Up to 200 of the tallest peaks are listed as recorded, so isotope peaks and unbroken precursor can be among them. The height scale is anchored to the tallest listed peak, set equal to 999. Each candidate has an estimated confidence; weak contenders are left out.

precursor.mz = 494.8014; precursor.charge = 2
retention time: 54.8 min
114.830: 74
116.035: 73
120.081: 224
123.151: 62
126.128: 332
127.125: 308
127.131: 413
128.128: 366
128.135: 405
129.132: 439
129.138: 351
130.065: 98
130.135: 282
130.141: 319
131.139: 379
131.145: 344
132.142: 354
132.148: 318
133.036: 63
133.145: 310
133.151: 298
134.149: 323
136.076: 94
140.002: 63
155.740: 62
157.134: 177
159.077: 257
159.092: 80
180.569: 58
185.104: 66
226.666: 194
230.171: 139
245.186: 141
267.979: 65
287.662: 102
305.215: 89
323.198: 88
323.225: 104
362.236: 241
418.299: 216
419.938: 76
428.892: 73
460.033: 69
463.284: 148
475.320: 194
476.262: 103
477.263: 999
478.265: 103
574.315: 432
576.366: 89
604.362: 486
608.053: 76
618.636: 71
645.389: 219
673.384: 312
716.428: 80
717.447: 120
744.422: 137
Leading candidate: [TMTpro]-GDPVAIL - 0.95
Modifications: a TMTpro tag on the N-terminus
Calculated mass: 987.5925 Da
Share of listed intensity explained: 68%
Bonds covered: 5 of 6
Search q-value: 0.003
Measured neutral mass: 987.588 Da
Specificity: one end was not made by the enzyme
Stretches of unproven order: none
Fragment annotation: 126.128 reporter ion, 127.125 reporter ion, 127.131 reporter ion, 128.128 reporter ion, 128.135 reporter ion, 129.132 reporter ion, 129.138 reporter ion, 130.135 reporter ion, 130.141 reporter ion, 131.139 reporter ion, 131.145 reporter ion, 132.142 reporter ion, 132.148 reporter ion, 133.145 reporter ion, 133.151 reporter ion, 134.149 reporter ion, 245.186 y2, 305.215 intact tag, 362.236 b1, 477.263 b2, 478.265 b2 iso1, 574.315 b3, 645.389 a4, 673.384 b4, 716.428 a5, 744.422 b5

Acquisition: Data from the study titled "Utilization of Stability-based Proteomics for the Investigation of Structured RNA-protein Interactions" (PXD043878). Source organism: Homo sapiens. Conditions of this sample: strain: LNCaP; material: nuclear lysate. Protease for the digest: trypsin. Which instrument and fragmentation? Orbitrap Exploris 480 and HCD.